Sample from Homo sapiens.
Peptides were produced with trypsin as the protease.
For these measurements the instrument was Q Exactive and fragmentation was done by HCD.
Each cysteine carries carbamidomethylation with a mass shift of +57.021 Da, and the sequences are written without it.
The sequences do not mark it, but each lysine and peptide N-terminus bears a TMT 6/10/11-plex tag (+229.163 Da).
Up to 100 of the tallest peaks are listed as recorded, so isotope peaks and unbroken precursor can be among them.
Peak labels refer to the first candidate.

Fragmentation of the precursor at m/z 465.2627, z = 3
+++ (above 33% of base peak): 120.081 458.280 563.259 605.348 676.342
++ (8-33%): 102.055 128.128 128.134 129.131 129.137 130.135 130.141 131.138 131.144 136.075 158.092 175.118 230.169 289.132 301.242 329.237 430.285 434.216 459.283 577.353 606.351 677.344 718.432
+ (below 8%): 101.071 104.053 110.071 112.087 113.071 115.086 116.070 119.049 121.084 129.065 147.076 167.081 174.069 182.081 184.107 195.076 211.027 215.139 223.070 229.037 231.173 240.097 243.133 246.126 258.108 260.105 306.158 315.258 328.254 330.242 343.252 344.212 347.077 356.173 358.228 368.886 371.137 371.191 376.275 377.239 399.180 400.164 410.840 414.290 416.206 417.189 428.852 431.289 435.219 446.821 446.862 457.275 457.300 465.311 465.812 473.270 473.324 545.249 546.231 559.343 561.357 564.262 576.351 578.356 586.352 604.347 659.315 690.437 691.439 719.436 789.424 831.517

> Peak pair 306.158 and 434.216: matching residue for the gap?
The interval measures 128.058 and matches glutamine (Q), residue mass 128.059.

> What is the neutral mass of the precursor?
1392.766 Da; that is (m/z − 1.00728) times 3.

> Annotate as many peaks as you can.
y1 (175.118) | y2 (306.158) | y3 (434.216) | y4 (563.259) | y5 (676.342) | y6 (789.424) | b1 (329.237) | b2 (458.280) | b3 (605.348) | b4 (718.432) | b5 (831.517) | y1-NH3 (158.092) | y2-NH3 (289.132) | y3-H2O (416.206) | y3-NH3 (417.189) | y4-H2O (545.249) | y4-NH3 (546.231) | y5-NH3 (659.315) | a1 (301.242) | a2 (430.285) | a3 (577.353) | a4 (690.437) | internal-LE-CO (215.139) | internal-EQ-H2O (240.097) | internal-LE (243.133) | internal-EQ (258.108) | internal-QM (260.105) | internal-LEQ (371.191) | Imm-Q (101.071) | Imm-E (102.055) | Imm-M (104.053) | Imm-R-NH3 (112.087) | Imm-F (120.081) | whole tag (230.169) | reporter ion (128.128) | reporter ion (128.134) | reporter ion (129.131) | reporter ion (129.137) | reporter ion (130.135) | reporter ion (130.141) | reporter ion (131.138) | reporter ion (131.144) | Imm-F isotope (121.084) | whole tag isotope (231.173) | b1 isotope (330.242) | a2 isotope (431.289) | y3 isotope (435.219) | b2 isotope (459.283) | y4 isotope (564.262) | a3 isotope (578.356) | b3 isotope (606.351) | y5 isotope (677.344) | a4 isotope (691.439) | b4 isotope (719.436)

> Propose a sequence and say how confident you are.
VEFILEQMR
Assignment confidence: near certain

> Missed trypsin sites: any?
None present.

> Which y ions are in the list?
y1, y2, y3, y4, y5 and y6.

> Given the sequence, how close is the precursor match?
A theoretical m/z of 465.2619 puts the error at +1.8 ppm.